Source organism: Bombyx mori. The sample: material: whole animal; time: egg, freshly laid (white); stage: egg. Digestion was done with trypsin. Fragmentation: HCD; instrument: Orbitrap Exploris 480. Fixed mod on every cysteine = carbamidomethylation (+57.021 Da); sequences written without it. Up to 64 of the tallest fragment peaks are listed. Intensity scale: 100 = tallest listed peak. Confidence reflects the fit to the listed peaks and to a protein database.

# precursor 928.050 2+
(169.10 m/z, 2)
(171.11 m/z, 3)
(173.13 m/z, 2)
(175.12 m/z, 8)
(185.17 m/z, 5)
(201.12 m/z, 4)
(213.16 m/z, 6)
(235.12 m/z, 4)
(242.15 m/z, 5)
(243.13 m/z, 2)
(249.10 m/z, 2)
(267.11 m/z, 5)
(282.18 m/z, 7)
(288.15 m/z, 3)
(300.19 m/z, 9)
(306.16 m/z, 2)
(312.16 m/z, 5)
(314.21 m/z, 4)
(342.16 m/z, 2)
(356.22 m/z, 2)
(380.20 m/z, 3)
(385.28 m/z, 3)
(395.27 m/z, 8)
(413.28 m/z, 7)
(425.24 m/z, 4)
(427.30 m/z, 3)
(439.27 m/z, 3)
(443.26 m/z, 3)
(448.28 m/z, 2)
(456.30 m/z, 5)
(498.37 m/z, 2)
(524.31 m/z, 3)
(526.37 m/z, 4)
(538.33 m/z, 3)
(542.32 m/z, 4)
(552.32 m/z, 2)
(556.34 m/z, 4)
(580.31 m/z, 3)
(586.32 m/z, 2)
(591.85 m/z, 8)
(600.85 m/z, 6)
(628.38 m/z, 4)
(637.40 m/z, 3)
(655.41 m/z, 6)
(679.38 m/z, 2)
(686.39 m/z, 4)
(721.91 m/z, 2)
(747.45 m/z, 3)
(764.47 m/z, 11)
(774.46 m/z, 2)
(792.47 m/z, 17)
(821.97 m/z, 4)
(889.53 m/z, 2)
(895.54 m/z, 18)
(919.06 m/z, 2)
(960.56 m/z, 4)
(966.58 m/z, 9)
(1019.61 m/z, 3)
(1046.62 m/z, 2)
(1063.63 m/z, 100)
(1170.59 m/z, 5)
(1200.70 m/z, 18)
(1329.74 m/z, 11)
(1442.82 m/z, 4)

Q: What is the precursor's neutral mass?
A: The calculation (m/z − 1.00728) × 2 returns 1854.085 Da.

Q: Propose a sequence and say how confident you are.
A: {"LVSLLEHPAPAVATPALR": "confident"}

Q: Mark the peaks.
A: internal-PA 169.10 | internal-AV 171.11 | internal-SL-CO 173.13 | y_1+ 175.12 | a_2+ 185.17 | internal-SL 201.12 | b_2+ 213.16 | internal-HP 235.12 | internal-AVA 242.15 | internal-EH-H2O 249.10 | internal-EH 267.11 | b_3-H2O+ 282.18 | b_3+ 300.19 | internal-HPA 306.16 | internal-SLL 314.21 | internal-LLE 356.22 | internal-LEH 380.20 | a_4+ 385.28 | b_4-H2O+ 395.27 | b_4+ 413.28 | y_4-NH3+ 439.27 | y_9++ 448.28 | y_4+ 456.30 | a_5+ 498.37 | b_5+ 526.37 | y_12-H2O++ 591.85 | y_12++ 600.85 | y_6+ 628.38 | b_6-H2O+ 637.40 | b_6+ 655.41 | y_14++ 721.91 | a_7+ 764.47 | b_7-H2O+ 774.46 | b_7+ 792.47 | y_16++ 821.97 | b_8+ 889.53 | y_9+ 895.54 | b_9+ 960.56 | y_10+ 966.58 | y_11+ 1063.63 | y_12+ 1200.70 | y_13+ 1329.74 | y_14+ 1442.82